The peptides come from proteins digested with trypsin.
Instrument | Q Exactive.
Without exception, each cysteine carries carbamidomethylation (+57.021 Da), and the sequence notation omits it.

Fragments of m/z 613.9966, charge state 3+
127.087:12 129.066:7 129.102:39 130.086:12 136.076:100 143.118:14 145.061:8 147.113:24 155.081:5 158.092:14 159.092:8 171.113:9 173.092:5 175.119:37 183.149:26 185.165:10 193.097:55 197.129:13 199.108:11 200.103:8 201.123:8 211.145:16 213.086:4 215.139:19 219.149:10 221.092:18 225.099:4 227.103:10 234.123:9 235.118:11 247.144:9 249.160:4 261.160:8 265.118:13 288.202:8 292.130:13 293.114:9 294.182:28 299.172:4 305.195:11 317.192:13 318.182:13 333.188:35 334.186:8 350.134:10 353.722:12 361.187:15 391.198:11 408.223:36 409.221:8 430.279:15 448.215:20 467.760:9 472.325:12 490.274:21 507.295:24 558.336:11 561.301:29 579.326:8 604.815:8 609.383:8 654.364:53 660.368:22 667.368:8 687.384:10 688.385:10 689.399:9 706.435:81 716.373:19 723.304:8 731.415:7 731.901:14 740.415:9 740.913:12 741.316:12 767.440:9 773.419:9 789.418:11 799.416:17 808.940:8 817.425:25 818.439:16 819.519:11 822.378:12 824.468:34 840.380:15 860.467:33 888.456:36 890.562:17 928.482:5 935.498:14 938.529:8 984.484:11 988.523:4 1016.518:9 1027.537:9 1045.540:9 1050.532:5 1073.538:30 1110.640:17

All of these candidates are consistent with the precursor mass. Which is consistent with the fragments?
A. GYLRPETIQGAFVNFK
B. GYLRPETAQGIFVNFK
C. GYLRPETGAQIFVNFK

Select B (GYLRPETAQGIFVNFK). Count of matched b and y ions: 10 for A, 15 for B and 12 for C.

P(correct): 0.99
Fragment annotation: 136.08: Y immonium, 193.10: a2+, 654.36: y5+, 129.10: y1-H2O+, 408.22: y3+, 888.46: b8+, 824.47: y7+, 860.47: a8+, 1073.54: b10+, 294.18: y2+, 817.43: b7+, 507.30: y4+, 147.11: y1+, 490.27: b4+, 716.37: b6+, 221.09: b2+, 799.42: b7-H2O+, 361.19: int. FVN, 935.50: y8-NH3+, 318.18: int. GIF, 130.09: y1-NH3+, 391.20: y3-NH3+, 1045.54: a10+, 1016.52: b9+, 767.44: y6+, 409.22: b7++, 988.52: a9+, 299.17: int. QGI